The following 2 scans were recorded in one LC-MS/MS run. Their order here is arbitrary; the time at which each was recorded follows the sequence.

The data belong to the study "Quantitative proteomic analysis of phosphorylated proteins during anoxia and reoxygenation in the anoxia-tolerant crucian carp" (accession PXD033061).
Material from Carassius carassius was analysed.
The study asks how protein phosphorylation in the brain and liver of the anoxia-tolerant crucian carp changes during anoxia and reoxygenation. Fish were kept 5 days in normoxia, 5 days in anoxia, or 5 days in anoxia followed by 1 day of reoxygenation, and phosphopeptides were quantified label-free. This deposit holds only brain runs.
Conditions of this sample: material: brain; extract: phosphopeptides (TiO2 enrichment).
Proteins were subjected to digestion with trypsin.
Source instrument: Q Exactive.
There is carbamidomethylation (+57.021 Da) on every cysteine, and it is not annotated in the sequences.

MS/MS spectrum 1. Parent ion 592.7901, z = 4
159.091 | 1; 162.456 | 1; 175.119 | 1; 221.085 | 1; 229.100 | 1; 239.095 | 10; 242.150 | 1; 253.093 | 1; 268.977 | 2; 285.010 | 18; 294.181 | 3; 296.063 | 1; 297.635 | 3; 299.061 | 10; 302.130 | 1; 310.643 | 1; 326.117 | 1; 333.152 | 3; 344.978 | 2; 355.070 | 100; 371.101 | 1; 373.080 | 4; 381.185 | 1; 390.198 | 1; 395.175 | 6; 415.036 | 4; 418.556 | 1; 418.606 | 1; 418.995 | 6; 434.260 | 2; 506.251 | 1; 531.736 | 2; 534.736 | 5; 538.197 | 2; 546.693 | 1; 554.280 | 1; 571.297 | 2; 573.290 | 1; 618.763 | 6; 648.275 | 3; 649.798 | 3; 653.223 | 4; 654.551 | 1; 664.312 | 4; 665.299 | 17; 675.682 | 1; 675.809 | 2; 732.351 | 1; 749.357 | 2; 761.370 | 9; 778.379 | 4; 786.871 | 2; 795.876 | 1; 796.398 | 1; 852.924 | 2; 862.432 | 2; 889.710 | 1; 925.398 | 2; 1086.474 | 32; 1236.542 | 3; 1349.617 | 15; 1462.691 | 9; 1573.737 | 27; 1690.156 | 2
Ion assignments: {"1573.737": "y13-NH3", "665.299": "b6", "1349.617": "y11", "1462.691": "y12", "761.370": "b7-NH3", "618.763": "y10++", "778.379": "b7", "664.312": "y5-NH3", "648.275": "b6-NH3", "294.181": "y2", "333.152": "b6++", "297.635": "b5++", "1236.542": "y10", "925.398": "y7", "786.871": "y13-H2O++", "531.736": "y8++", "253.093": "b2", "795.876": "y13++", "381.185": "b7-NH3++"}
Proposed sequence: N[+0.9840]HVNQALQLLSSHDESYHFK [fairly high]; NHVN[+0.9840]QALQLLSSHDESYHFK [very low]
Same sequence; the site is what is uncertain.
Eluted at 91.7 min

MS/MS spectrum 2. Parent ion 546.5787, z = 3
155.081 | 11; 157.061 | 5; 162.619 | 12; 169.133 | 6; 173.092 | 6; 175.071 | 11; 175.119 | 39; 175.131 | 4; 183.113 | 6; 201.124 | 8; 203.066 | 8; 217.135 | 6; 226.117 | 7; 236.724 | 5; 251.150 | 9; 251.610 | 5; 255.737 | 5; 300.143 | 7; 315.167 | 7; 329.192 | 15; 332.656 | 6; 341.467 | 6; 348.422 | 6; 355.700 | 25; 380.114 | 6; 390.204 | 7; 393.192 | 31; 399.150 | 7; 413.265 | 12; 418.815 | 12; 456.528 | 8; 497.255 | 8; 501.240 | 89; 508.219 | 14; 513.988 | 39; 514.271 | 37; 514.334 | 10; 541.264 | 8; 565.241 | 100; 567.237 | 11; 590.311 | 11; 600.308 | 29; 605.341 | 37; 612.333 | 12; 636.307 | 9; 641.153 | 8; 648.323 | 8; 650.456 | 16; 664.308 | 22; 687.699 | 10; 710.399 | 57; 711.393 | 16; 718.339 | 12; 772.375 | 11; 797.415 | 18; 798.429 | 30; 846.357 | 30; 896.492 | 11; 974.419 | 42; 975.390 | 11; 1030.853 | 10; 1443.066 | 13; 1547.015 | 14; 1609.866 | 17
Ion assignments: {"565.241": "y5", "501.240": "y5-CH4SO", "974.419": "b8", "175.119": "y1", "393.192": "y3", "846.357": "b7", "600.308": "y6-CH4SO", "664.308": "y6", "329.192": "y3-CH4SO", "508.219": "y4", "718.339": "y12++", "175.071": "a2", "203.066": "b2", "332.656": "y6++"}
Proposed sequence: DSTYHLEQVGDAM[+15.9949]R [high]
Eluted at 40.4 min